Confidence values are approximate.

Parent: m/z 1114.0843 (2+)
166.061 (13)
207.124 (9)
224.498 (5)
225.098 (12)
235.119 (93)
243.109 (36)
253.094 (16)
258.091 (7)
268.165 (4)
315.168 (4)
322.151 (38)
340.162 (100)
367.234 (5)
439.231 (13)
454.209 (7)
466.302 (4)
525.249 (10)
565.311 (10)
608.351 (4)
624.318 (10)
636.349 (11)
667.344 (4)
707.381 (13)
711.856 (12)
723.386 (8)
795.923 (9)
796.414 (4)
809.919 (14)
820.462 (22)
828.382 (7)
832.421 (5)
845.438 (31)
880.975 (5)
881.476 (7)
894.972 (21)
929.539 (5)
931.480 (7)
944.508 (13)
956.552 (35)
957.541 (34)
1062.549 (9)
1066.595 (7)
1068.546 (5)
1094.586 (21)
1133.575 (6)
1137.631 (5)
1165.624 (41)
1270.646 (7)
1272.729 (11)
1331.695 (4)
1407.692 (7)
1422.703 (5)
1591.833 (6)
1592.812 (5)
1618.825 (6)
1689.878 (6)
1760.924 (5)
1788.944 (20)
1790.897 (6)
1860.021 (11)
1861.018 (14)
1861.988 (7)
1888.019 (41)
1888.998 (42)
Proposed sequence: IGSVAHAALHHAPC[+57.0215]PVAVVPHS
ID confidence: confident, 99%
Runners-up: none close
PTMs: carbamidomethylation on C14
Calculated monoisotopic mass: 2226.1480 Da
Precursor error: +2.7 ppm
Bonds covered: 13 of 21
Precursor neutral mass: 2226.154 Da
Stretches of unproven order: I1-H6, P13-C14, P15-V16, H21-S22
Annotation:
340.162 → y(3)
235.119 → int PH
1165.624 → b(12)
1888.019 → b(19)
322.151 → y(3)-H2O
243.109 → y(2)
957.541 → b(10)
845.438 → b(17)++
820.462 → b(9)
1094.586 → b(11)
894.972 → b(18)++
1788.944 → b(18)
1861.018 → a(19) M+1
809.919 → b(16)++
439.231 → y(4)
707.381 → b(8)
944.508 → b(19)++
225.098 → y(2)-H2O
711.856 → b(14)++
1860.021 → a(19)
636.349 → b(7)
624.318 → int PC[+57.0215]PVAV
525.249 → int PC[+57.0215]PVA
565.311 → b(6)
1062.549 → y(10)
207.124 → int PH-CO
1270.646 → y(12)
1407.692 → y(13)
258.091 → int PC[+57.0215]
1066.595 → a(11)
1618.825 → b(16)
1689.878 → b(17)
1591.833 → y(15)
1133.575 → y(11)
929.539 → a(10)
1137.631 → a(12)
367.234 → int PVAV
1422.703 → b(14)
268.165 → int PVA
466.302 → int PVAVV
608.351 → a(7)
796.414 → y(15)++
315.168 → int GSVA

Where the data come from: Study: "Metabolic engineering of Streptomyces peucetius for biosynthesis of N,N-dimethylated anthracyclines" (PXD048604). The sample analysed here came from Streptomyces peucetius subsp. caesius. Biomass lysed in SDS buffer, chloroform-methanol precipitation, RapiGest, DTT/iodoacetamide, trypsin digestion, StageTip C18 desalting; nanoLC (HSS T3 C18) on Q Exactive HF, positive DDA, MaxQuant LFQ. Digested with trypsin. Recorded with HCD fragmentation (instrument: Q Exactive HF).